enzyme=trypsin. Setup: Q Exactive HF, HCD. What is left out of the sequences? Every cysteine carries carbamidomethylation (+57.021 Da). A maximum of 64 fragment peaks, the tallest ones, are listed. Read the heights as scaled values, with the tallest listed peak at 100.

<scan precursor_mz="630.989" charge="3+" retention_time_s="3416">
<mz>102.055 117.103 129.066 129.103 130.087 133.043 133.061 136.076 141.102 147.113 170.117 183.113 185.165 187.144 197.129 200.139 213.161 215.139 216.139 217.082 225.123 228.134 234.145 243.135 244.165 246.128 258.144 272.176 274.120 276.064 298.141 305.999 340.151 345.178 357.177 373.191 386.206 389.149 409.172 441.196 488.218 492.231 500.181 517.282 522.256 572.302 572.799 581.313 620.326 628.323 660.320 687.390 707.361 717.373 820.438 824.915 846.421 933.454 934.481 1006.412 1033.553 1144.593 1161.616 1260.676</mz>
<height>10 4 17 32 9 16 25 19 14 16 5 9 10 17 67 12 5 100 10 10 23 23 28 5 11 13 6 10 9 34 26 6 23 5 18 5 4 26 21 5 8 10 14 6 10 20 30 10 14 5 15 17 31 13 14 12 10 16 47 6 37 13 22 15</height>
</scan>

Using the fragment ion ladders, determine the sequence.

The precursor m/z of 630.989 at charge 3+ translates to a neutral mass of 1889.945 Da.

The y series goes from the C-terminus, and its starting value is water plus a proton (19.018):
y1 147.113: +128.095 = K
y2 234.145: +87.032 = S
y4 492.231: +258.086 = perhaps E + E
y5 620.326: +128.095 = K
y6 707.361: +87.035 = S
y7 820.438: +113.077 = L/I
y8 934.481: +114.043 = N
y9 1033.553: +99.072 = V
y10 1161.616: +128.063 = Q
y11 1260.676: +99.060 = V
MH+ exceeds the last y ion by 630.28, corresponding to residues left unassigned

Together the steps give [630.28]VQVNLSK[258.086]SK, with each open stretch written as its mass. L = Leu or Ile.

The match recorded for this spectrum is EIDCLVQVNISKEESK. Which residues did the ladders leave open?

630.28 Da is EIDC(cam)L, whose residues add up to 630.268.
258.086 Da is EE, whose residues add up to 258.085.
The whole peptide comes to 1889.940 Da, against 1889.945 measured.

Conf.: 0.99
Assignments: a2 = 215.139, y8 = 934.481, y9 = 1033.553, int. DC = 276.064, y1-H2O = 129.103, y6 = 707.361, y10-NH3²⁺ = 572.799, y2 = 234.145, int. IDC = 389.149, b2-H2O = 225.123, b3-H2O = 340.151, int. VQ = 228.134, y10 = 1161.616, y10-H2O²⁺ = 572.302, y12²⁺ = 687.390, y1 = 147.113, imm. C(cam) = 133.043, y11 = 1260.676, y7 = 820.438, y5 = 620.326, b4-H2O = 500.181, y10-NH3 = 1144.593, int. CL-CO = 246.128, y14²⁺ = 824.915, int. VQ-CO = 200.139, y4 = 492.231, y2-H2O = 216.139, y10²⁺ = 581.313, int. LV-CO = 185.165, int. ES = 217.082, a1 = 102.055, int. CL = 274.120, y1-NH3 = 130.087, int. DCLV = 488.218, y9²⁺ = 517.282, int. KE = 258.144, int. LV = 213.161, int. CLV = 373.191, y3-H2O = 345.178, b2 = 243.135